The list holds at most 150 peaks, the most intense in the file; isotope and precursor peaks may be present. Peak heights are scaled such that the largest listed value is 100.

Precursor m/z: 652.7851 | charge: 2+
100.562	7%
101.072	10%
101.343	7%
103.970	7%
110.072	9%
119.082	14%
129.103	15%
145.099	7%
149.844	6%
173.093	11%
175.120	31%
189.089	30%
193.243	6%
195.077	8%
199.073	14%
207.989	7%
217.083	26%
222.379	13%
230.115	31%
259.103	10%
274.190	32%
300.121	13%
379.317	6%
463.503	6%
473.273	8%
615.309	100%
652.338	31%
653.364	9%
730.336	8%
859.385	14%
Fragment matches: y1 (175.120); y2 (274.190); y5 (615.309); y6 (730.336); y7 (859.385); b2 (217.083); b2-H2O (199.073); b3-H2O (300.121); a2 (189.089); internal TQ (230.115); Q immonium (101.072)
Call: DTTQEDPDEVR
Probability correct: 0.99
Modified residues: none | Error: +2.2 ppm | Explained intensity: 62% | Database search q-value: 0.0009 | Protein's organism: Sordaria macrospora | Measured neutral mass: 1303.556 Da

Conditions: The sample under study is from Sordaria macrospora. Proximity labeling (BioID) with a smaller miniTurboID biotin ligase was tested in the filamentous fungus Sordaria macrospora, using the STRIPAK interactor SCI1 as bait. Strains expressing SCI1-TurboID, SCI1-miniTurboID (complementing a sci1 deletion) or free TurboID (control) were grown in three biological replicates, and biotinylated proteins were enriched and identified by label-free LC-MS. Sample details: material: mycelium, biotin affinity-enriched proteins; medium: Biomalt maize medium. Digested with trypsin. The peptides were measured on Q Exactive HF. Charge deconvolution was applied to those fragments whose charge was readable.